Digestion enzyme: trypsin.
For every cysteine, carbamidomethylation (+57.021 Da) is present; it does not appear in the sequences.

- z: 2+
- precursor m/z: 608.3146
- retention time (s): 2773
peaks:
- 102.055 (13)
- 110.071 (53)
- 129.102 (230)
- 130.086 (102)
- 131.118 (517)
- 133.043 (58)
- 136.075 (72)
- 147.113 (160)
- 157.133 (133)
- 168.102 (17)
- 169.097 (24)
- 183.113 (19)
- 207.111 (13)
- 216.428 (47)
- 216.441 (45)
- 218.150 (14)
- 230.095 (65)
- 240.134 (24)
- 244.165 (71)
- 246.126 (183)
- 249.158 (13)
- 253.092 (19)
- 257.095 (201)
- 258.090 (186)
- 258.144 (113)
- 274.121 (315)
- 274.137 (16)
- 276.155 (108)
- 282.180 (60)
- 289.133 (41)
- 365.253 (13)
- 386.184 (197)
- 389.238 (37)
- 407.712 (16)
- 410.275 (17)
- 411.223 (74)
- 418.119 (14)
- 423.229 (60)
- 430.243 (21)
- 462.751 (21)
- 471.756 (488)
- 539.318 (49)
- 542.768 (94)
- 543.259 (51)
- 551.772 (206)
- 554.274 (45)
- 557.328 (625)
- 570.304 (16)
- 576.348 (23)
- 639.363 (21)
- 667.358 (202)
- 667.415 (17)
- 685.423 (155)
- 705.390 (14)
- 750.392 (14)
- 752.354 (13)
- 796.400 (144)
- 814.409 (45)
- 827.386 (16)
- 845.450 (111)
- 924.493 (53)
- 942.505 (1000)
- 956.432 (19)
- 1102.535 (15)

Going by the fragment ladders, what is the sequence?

With a charge of 2+, the precursor at m/z 608.3146 amounts to 1214.615 Da as a neutral molecule.

y series read C-terminus first; origin at water plus a proton (19.018):
y1 147.113: +128.095 = K
y2 276.155: +129.042 = E
y3 389.238: +113.083 = L/I
y5 557.328: +168.090 = a gap that may be A + P (this step gives no order)
y6 685.423: +128.095 = K
y7 845.450: +160.027 = C(+57.02)
y8 942.505: +97.055 = P
y9 1102.535: +160.030 = C(+57.02)
What remains between the final y ion and the whole peptide (MH+)? 113.09 = L/I

b series, reading in from the N-terminus, initial value a proton (1.007):
b2 274.121: +273.114 = a gap that may be C(+57.02) + L/I, or S + W (this step gives no order)
b(n) 827.386: +553.265 = a gap (residues unknown)
MH+ minus water minus the last b ion: 370.23 = a gap (residues unknown)

What the steps support is LCPCK[168.090 Da]LEK; they leave the rest open. Mass does not tell L from I, so L stands for either.

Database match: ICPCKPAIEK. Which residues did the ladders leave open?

The gap of 168.090 is PA, calculated 168.090.
Its calculated mass is 1214.615 Da, and the precursor gives 1214.615.

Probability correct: 99%
Annotation:
* 102.055 = immonium E
* 129.102 = y1-H2O
* 130.086 = y1-NH3
* 133.043 = immonium C(cam)
* 147.113 = y1
* 169.097 = PA internal
* 230.095 = CP-CO internal
* 246.126 = a2
* 258.090 = CP internal
* 258.144 = y2-H2O
* 274.121 = b2
* 276.155 = y2
* 282.180 = PAI internal
* 289.133 = CK internal
* 386.184 = PCK internal
* 389.238 = y3
* 410.275 = KPAI internal
* 411.223 = PAIE internal
* 418.119 = CPC internal
* 423.229 = y7²⁺
* 462.751 = y8-H2O²⁺
* 471.756 = y8²⁺
* 539.318 = y5-H2O
* 542.768 = y9-H2O²⁺
* 543.259 = y9-NH3²⁺
* 551.772 = y9²⁺
* 554.274 = PCKPA internal
* 557.328 = y5
* 667.358 = PCKPAI internal
* 667.415 = y6-H2O
* 685.423 = y6
* 827.386 = b7
* 845.450 = y7
* 924.493 = y8-H2O
* 942.505 = y8
* 1102.535 = y9